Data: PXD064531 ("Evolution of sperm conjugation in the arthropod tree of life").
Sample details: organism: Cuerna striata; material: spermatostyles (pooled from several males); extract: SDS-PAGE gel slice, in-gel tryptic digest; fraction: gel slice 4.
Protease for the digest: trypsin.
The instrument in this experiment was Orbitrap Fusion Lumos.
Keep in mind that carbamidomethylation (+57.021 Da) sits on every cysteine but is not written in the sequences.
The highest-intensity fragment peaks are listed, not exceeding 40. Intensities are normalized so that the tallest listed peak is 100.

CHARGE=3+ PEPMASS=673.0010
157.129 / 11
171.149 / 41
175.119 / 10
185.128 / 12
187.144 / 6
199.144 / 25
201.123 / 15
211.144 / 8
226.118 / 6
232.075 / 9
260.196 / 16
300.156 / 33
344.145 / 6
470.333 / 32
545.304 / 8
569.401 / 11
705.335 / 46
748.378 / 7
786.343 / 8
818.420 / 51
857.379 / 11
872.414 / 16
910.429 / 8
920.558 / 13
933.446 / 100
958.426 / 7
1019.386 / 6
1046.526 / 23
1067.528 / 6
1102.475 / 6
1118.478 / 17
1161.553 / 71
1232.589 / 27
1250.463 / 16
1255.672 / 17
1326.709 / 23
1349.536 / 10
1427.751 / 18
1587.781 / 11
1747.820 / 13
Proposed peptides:
  VVACCTAGYDHVDVPLLK	high, 99%
PTMs: only the fixed ones
Intensity explained: 29%
Bonds covered: 11 of 17
Stretches of unproven order: G8-D10, H11-D13, L17-K18
Fragment matches: a2 = 171.15; y4 = 470.33; b2 = 199.14; y12 = 1326.71; y13 = 1427.75; y11 = 1255.67; y2 = 260.20; y8 = 920.56; y15 = 1747.82; y14 = 1587.78; y5 = 569.40; y3^2 = 187.14